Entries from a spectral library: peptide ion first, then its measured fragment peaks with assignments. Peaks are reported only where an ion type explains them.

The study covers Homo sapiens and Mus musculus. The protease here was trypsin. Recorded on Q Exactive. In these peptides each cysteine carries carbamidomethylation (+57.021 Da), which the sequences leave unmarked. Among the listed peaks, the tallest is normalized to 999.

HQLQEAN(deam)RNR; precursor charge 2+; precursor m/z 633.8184
110.071 414 immonium H
112.087 78 immonium R-NH3
175.119 156 y1+
249.098 118 b2-NH3+
266.124 369 b2+
272.135 55 y2-NH3+
289.162 62 y2+
361.199 55 b3-H2O+
379.208 68 b3+
428.236 95 y3-NH3+
445.262 180 y3+
501.256 51 y8++
556.280 61 y9-H2O++
565.289 178 y9++
624.811 671 precursor-H2O++
625.307 999 precursor-NH3++
631.327 54 y5+
760.361 38 y6+
822.369 193 b7+
983.487 37 y8-H2O+
984.486 135 y8-NH3+
1001.504 60 y8+
Conf.: high